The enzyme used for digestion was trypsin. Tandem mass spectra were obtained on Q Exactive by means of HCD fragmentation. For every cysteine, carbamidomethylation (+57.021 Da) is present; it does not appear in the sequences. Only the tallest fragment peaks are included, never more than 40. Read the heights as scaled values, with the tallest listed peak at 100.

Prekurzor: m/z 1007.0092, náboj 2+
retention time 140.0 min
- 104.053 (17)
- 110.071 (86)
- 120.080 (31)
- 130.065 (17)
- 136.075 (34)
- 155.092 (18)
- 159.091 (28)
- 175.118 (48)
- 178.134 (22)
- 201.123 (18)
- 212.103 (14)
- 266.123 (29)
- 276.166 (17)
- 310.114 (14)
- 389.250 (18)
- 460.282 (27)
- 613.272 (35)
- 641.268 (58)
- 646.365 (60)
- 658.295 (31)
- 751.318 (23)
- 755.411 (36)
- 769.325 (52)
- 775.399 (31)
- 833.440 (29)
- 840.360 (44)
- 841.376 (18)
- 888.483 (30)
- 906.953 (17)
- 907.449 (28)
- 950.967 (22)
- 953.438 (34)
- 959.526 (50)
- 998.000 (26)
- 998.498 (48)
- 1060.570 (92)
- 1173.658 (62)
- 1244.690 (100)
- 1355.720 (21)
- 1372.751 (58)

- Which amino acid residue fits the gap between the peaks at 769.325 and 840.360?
  A residue mass of 71.037, that of alanine (A), matches the observed gap of 71.035.

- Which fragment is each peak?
  y1 at 175.118, y2 at 276.166, y3 at 389.250, y4 at 460.282, y5 at 646.365, y6 at 775.399, y7 at 888.483, y8 at 959.526, y9 at 1060.570, y10 at 1173.658, y11 at 1244.690, y12 at 1372.751, y13²⁺ at 755.411, y16²⁺ at 906.953, b2 at 201.123, b6 at 641.268, b7 at 769.325, b8 at 840.360, b9 at 953.438, y12-NH3 at 1355.720, b7-H2O at 751.318, a6 at 613.272, precursor-H2O²⁺ at 998.000, precursor-NH3²⁺ at 998.498, internal HQ at 266.123, internal GDH at 310.114, imm(M) at 104.053, imm(H) at 110.071, imm(W) at 159.091, y16²⁺ 13C at 907.449

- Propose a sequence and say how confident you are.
  - LSMGDHQAITALEWAITR, probability 99%

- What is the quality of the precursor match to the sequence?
  Computed m/z 1007.0147, giving -5.5 ppm error.